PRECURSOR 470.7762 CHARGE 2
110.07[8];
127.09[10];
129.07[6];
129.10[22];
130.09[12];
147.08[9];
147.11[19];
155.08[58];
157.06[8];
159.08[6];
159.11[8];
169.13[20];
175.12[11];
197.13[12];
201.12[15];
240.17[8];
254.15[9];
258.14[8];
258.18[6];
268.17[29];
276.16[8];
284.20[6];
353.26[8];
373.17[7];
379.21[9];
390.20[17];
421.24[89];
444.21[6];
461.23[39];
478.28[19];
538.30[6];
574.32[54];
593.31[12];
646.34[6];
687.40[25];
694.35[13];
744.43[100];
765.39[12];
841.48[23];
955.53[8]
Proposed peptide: VPGIIANEK 0.99
Monoisotopic mass: 939.5389 Da; Precursor mass error: -1.2 ppm; Matched intensity: 76%; Backbone bonds with an ion: 8 of 8; Organism: Solanum lycopersicum; Stretches of unproven order: none
Peak annotations:
110.07[8] "?";
127.09[10] "internal PG-CO";
129.07[6] "?";
129.10[22] "y1-H2O";
130.09[12] "y1-NH3";
147.08[9] "?";
147.11[19] "y1";
155.08[58] "internal PG";
157.06[8] "?";
159.08[6] "?";
159.11[8] "?";
169.13[20] "a2";
175.12[11] "?";
197.13[12] "b2";
201.12[15] "?";
240.17[8] "?";
254.15[9] "b3";
258.14[8] "y2-H2O";
258.18[6] "?";
268.17[29] "internal PGI";
276.16[8] "y2";
284.20[6] "internal GII";
353.26[8] "?";
373.17[7] "y3-NH3";
379.21[9] "?";
390.20[17] "y3";
421.24[89] "y8 2+";
444.21[6] "y4-NH3";
461.23[39] "y4";
478.28[19] "?";
538.30[6] "?";
574.32[54] "y5";
593.31[12] "?";
646.34[6] "?";
687.40[25] "y6";
694.35[13] "?";
744.43[100] "y7";
765.39[12] "?";
841.48[23] "y8";
955.53[8] "?"

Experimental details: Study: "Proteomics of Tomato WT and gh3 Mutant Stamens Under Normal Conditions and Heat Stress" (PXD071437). Sample from Solanum lycopersicum. The sample: strain: Micro-Tom; material: stamens from 10 mm floral buds. Protease for the digest: trypsin. Instrument for these spectra: Q Exactive.